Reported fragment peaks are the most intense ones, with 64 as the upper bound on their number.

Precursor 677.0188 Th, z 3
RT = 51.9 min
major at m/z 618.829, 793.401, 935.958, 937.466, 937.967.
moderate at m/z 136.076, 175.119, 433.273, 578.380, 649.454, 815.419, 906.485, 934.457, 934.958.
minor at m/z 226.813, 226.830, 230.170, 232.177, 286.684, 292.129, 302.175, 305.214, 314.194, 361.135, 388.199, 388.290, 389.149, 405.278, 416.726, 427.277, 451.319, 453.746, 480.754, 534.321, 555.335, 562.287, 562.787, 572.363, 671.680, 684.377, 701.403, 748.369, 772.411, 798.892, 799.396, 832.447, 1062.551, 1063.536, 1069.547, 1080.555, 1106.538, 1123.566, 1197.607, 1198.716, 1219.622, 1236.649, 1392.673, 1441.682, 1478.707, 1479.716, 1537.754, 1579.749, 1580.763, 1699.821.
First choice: (tmtpro)-QTSGDLYQMEQIRR
ID confidence: 0.99
Chemical formula: C79[13C]7H142N24[15N]2O28S
Precursor mass error: -1.8 ppm
Bonds covered: 9 of 13
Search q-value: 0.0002
Fragment annotation: {"y1": 175.119, "y4": 572.363, "y4^2": 286.684, "y5": 701.403, "y6": 832.447, "y6^2": 416.726, "y7^2": 480.754, "y8": 1123.566, "y8^2": 562.287, "y9": 1236.649, "y9^2": 618.829, "y12^2": 748.369, "y13^2": 798.892, "b1": 433.273, "b2": 534.321, "b5": 793.401, "b6": 906.485, "b7": 1069.547, "b8": 1197.607, "y2-17": 314.194, "y3-17": 427.277, "y4-17": 555.335, "y5-17": 684.377, "y6-17": 815.419, "y8-17": 1106.538, "y9-17": 1219.622, "y12-17": 1478.707, "y13-17": 1579.749, "a1": 405.278, "internal YQ": 292.129, "internal TSGD": 361.135, "internal QME": 389.149, "Y immonium": 136.076, "cleaved tag": 305.214, "y13^2+i": 799.396, "y12-17+i": 1479.716, "y13-17+i": 1580.763}

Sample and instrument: Digestion protease: trypsin. The mass spectrometer used for acquisition was Orbitrap Fusion Lumos.